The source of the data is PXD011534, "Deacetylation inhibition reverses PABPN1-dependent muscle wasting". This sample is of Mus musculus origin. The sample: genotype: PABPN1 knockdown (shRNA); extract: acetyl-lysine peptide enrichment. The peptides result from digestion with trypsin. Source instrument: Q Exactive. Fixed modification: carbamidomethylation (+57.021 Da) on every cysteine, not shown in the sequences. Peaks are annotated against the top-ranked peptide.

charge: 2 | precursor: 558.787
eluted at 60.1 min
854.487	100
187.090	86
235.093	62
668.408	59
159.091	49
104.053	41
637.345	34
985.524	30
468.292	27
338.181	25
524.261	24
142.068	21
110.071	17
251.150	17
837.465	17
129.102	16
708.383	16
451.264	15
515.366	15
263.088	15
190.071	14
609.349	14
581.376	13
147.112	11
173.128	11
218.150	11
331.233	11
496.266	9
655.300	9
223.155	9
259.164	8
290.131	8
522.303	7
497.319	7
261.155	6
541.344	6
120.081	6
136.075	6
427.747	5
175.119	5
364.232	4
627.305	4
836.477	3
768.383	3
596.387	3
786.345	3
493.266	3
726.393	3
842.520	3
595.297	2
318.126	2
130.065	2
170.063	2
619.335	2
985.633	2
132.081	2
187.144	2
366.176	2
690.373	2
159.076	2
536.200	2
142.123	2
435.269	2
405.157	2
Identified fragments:
- y1 +K, 147.112
- y2 +A, 218.150
- y3 +I, 331.233
- y4 +H, 468.292
- y5 +L, 581.376
- y6 +S, 668.408
- y7 +W, 854.487
- y7²⁺, 427.747
- y8 +M, 985.524
- y8²⁺, 493.266
- b2 +MM, 263.088
- b4 +WS, 536.200
- b6 +LH, 786.345
- y1-H2O, 129.102
- y4-NH3, 451.264
- y7-H2O, 836.477
- y7-NH3, 837.465
- a2, 235.093
- internal LH-CO, 223.155
- internal LH, 251.150
- internal MW-CO, 290.131
- internal MW, 318.126
- internal SLH, 338.181
- internal LHI, 364.232
- internal MWS, 405.157
- internal LHIA, 435.269
- internal WSLH, 524.261
- imm. M, 104.053
- imm. H, 110.071
- imm. W, 159.091
Best hit: MMWSLHIAK
Certainty: 99%
Elemental formula: C51H81N13O11S2 | Theoretical neutral mass: 1115.5620 Da | Explained intensity: 65% | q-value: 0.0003 | Protein match: Nebulin (Neb, A0A571BF58) | Location: 3541-3549 | Species: Mus musculus